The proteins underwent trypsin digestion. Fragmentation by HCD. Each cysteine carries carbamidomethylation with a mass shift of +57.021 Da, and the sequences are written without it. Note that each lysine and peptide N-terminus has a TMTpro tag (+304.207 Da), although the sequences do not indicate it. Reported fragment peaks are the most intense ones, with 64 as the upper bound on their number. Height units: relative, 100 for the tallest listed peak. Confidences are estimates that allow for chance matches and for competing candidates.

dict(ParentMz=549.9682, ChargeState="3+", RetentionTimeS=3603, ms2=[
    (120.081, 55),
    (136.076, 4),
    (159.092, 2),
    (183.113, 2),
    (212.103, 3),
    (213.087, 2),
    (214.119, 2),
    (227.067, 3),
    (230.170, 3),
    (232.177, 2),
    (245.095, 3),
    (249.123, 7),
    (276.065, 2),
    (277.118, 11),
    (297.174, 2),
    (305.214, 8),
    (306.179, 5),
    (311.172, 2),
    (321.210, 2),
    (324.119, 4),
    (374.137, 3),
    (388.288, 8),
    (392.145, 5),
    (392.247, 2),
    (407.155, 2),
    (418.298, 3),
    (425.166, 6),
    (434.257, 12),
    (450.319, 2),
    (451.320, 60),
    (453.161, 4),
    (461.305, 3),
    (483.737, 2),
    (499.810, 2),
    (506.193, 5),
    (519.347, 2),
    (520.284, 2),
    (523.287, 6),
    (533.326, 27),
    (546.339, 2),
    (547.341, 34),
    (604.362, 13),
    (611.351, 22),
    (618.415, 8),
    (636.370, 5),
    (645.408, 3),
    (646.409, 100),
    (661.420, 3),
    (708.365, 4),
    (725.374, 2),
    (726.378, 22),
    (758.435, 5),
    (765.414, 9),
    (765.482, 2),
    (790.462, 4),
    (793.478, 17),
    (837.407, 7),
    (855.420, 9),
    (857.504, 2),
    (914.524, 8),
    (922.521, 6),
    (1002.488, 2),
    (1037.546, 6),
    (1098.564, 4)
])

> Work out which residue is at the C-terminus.
K, that is, lysine.

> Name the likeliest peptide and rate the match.
- ELVFEDCK, 99%

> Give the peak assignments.
ion	m/z
b3	646.409
y1	451.320
immonium F	120.081
b2	547.341
y3	726.378
y2	611.351
b4	793.478
b1	434.257
internal FE	277.118
y4	855.420
a3	618.415
whole tag	305.214
internal FE-CO	249.123
y4-H2O	837.407
b6	1037.546
b5	922.521
internal FED	392.145
y2++	306.179
y3-H2O	708.365
internal FED-H2O	374.137
y5	1002.488
internal DC	276.065
a4	765.482
a2	519.347

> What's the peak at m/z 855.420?
m/z 855.420 = y4; the last 4 residues (EDCK), charge 1+.

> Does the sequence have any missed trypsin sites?
No.

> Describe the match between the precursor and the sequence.
The deviation from the calculated m/z of 549.9684 is -0.4 ppm.